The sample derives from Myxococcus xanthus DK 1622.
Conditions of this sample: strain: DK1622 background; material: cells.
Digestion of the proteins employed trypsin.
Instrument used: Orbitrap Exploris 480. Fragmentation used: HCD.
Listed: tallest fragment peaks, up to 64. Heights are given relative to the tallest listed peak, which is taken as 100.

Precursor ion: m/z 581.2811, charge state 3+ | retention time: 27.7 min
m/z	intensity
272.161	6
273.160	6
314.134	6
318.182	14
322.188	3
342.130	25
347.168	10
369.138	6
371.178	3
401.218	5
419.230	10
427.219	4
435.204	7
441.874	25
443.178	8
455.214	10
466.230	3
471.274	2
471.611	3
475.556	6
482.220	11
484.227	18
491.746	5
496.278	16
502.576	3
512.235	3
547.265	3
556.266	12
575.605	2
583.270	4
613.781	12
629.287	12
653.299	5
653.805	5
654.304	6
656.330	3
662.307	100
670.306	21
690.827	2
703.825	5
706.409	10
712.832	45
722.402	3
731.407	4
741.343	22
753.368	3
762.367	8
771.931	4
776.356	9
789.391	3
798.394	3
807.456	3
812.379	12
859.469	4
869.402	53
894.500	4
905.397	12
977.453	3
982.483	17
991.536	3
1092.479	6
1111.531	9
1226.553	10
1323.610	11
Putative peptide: FAVTPDELGAAWHDGR - 0.99
Calculated mass: 1740.8220 Da; Precursor error: -0.3 ppm; Matched intensity: 75%; Backbone bonds with an ion: 12 of 15; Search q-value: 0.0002; Taxon: Myxococcus xanthus; Precursor neutral mass: 1740.821 Da; Peptide ends: one end was not made by the enzyme; Residues the ladder does not order: F1-A2, D14-R16
Fragment assignments:
internal AVT 272.161
internal TPD 314.134
b3 318.182
internal PDE 342.130
y3 347.168
y6²⁺ 371.178
b4-H2O 401.218
b4 419.230
y8²⁺ 435.204
internal TPDE 443.178
internal PDEL 455.214
y13³⁺ 475.556
y4 484.227
y9²⁺ 491.746
internal PDELG 512.235
y10-H2O²⁺ 547.265
y10²⁺ 556.266
p-NH3³⁺ 575.605
internal PDELGA 583.270
y11²⁺ 613.781
y12-H2O²⁺ 653.299
y12-H2O²⁺ iso1 653.805
y12-H2O²⁺ iso2 654.304
y12²⁺ 662.307
y5 670.306
y13-H2O²⁺ 703.825
y13²⁺ 712.832
y6 741.343
y14-H2O²⁺ 753.368
y14²⁺ 762.367
y7 812.379
y8 869.402
y9 982.483
y10 1111.531
y11 1226.553
y12 1323.610